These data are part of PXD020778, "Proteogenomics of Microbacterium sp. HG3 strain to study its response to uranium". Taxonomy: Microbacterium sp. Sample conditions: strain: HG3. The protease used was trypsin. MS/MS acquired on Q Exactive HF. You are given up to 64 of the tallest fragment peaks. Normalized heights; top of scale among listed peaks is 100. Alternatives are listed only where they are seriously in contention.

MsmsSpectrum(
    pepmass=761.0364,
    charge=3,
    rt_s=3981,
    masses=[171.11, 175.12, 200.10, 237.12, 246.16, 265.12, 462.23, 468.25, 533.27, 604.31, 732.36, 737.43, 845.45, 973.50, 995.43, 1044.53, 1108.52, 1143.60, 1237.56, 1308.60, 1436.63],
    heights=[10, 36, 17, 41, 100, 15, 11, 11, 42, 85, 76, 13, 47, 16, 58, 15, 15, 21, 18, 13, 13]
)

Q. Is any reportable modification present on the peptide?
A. Yes, this peptide has oxidation on M6.

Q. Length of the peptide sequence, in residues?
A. 20 residues in total.

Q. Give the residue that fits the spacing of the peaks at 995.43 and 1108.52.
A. The residue matching the gap of 113.09 is leucine or isoleucine (L/I), residue mass 113.08.

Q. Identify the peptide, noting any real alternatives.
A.
1) YLNRDM[+15.9949]ADLEAQLQAATDAR: 99%

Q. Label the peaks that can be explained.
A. 175.12: y1 | 200.10: int AQ | 246.16: y2 | 462.23: y4 | 533.27: y5 | 604.31: y6 | 732.36: y7 | 845.45: y8 | 973.50: y9 | 995.43: b8 | 1044.53: y10 | 1108.52: b9 | 1237.56: b10 | 1308.60: b11 | 1436.63: b12

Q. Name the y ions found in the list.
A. y1, y2, y4, y5, y6, y7, y8, y9 and y10.